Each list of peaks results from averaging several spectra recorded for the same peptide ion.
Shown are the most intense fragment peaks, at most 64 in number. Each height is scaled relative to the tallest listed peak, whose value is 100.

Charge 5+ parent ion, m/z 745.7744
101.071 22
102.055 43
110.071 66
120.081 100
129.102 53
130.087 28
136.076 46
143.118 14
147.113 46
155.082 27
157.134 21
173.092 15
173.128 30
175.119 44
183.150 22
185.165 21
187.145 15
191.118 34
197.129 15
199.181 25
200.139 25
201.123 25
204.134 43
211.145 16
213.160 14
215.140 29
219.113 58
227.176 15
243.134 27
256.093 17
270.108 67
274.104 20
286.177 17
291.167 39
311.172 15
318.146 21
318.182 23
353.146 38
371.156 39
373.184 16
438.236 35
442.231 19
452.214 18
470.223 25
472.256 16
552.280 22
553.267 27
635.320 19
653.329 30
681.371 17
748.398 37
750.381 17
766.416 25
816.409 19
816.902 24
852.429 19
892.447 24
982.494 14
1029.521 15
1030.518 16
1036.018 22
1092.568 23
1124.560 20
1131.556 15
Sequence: FAVYTALLEPGDTVLGM[Oxidation]N[Deamidated]LAHGGHLTHGSPVNFSGK - strong; alternatively FAVYTALLEPGDTVLGM[Oxidation]NLAHGGHLTHGSPVN[Deamidated]FSGK - very weak
PTMs: oxidation on M17 and deamidation on N18
Molecular formula: C167H254N44O51S
Bonds covered: 14 of 35
Protein match: Serine hydroxymethyltransferase (glyA, P0A825)
Taxon: Escherichia coli
Peak assignments (best match):
mz,ion
102.055,imm(E)
110.071,imm(H)
120.081,imm(F)
129.102,y1-H2O
130.087,y1-NH3
136.076,imm(Y)
147.113,y1
155.082,int(PG)
173.092,int(TA)
173.128,int(TV-CO)
185.165,int(VL-CO)
187.145,int(LT-CO)
191.118,a2
197.129,int(PV)
199.181,int(LL-CO)
201.123,int(TV)
204.134,y2
213.160,int(VL)
215.140,int(LT)
219.113,b2
227.176,int(LL)
243.134,int(LE)
256.093,int(GDT-H2O)
270.108,int(PGD)
274.104,int(GDT)
286.177,int(TAL)
291.167,y3
311.172,int(PVN)
318.146,int(LGM[Oxidation])
318.182,b3
371.156,int(PGDT)
438.236,y4
470.223,int(PGDTV)
552.280,y5
635.320,b6-H2O
653.329,b6
748.398,y7
766.416,b7
816.409,y16++
816.902,y16++ isotope
892.447,y9
1029.521,y10
1030.518,y10 isotope
1124.560,y22++

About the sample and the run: Biological source: Escherichia coli. Fragmentation by HCD.